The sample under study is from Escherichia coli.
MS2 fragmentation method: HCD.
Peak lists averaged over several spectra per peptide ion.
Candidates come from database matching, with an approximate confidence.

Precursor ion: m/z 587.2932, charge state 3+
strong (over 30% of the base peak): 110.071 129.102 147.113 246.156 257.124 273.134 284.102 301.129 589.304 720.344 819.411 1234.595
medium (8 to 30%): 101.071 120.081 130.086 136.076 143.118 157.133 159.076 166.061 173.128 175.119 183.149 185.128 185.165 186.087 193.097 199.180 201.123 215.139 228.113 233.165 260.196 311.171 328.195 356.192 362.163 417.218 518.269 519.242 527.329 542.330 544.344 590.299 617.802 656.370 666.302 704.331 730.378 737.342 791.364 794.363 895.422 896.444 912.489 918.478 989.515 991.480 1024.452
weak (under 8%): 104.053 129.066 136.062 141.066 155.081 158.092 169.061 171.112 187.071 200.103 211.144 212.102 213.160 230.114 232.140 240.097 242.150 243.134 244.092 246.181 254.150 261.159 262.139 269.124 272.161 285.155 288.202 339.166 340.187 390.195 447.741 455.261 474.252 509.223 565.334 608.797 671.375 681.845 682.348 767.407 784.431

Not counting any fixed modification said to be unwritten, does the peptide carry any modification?
Modifications to report: none.

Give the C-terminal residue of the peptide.
Lysine, written K.

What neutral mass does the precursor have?
The m/z less the proton mass (1.00728), all multiplied by 3, is 1758.858 Da.

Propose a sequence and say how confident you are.
YHPKPLETGAFEQDK 0.99

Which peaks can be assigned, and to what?
147.113	y1
262.139	y2
390.195	y3
519.242	y4
666.302	y5
737.342	y6
794.363	y7
895.422	y8
1024.452	y9
1234.595	y11
617.802	y11 2+
681.845	y12 2+
730.378	y13 2+
301.129	b2
129.102	y1-H2O
130.086	y1-NH3
608.797	y11-H2O 2+
273.134	a2
212.102	internal-TGA-H2O
230.114	internal-TGA
340.187	internal-PLE
565.334	internal-PKPLE
101.071	imm Q
110.071	imm H
120.081	imm F
136.076	imm Y
682.348	y12 2+ iso1

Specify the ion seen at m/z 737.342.
That peak, m/z 737.342, is y6: the last 6 residues (AFEQDK), charge 1+.

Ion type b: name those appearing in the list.
b2.

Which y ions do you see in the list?
y1, y2, y3, y4, y5, y6, y7, y8, y9, y11, y12 and y13.